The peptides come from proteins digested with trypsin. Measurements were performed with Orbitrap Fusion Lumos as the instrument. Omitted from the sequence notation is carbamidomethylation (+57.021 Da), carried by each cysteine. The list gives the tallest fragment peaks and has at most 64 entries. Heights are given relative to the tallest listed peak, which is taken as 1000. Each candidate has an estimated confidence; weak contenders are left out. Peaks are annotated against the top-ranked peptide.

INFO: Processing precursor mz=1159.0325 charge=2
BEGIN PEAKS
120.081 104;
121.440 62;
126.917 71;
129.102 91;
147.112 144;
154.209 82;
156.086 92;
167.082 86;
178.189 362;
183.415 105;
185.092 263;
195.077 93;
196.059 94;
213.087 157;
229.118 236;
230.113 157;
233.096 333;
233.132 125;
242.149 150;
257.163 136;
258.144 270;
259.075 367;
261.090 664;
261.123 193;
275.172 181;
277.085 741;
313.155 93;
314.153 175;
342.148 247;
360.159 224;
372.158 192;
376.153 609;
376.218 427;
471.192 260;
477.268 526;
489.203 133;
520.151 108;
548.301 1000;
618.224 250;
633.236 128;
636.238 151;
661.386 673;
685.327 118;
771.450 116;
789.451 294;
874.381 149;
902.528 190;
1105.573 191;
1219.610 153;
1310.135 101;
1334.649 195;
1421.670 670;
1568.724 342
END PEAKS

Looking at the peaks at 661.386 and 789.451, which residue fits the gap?
The spacing of 128.065 matches glutamine (Q), whose residue mass is 128.059.

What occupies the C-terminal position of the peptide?
That is lysine (K).

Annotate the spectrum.
y1 +K = 147.11 | y2 +Q = 275.17 | y3 +T = 376.22 | y4 +T = 477.27 | y5 +A = 548.30 | y6 +L = 661.39 | y7 +Q = 789.45 | y8 +L = 902.53 | y11 +DSD = 1219.61 | y12 +D = 1334.65 | y13 +S = 1421.67 | y14 +F = 1568.72 | b2 +EM = 261.09 | b3 +V = 360.16 | b4 +E = 489.20 | b5 +M(ox) = 636.24 | y1-H2O = 129.10 | y2-H2O = 257.16 | y2-NH3 = 258.14 | y7-H2O = 771.45 | b3-H2O = 342.15 | b4-H2O = 471.19 | b5-H2O = 618.22 | a2 = 233.10 | VE internal = 229.12 | TQ internal = 230.11 | LQ internal = 242.15 | EM(ox)-H2O internal = 259.08 | EM(ox) internal = 277.09 | VEM(ox) internal = 376.15 | Imm-F = 120.08

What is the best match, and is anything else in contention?
EMVEM(ox)LFSDDSDLQLATTQK, probability 98%

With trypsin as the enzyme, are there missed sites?
There are none.

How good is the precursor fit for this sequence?
The m/z should be 1159.0323 in theory, so the error is +0.1 ppm.

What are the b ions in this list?
b2, b3, b4 and b5.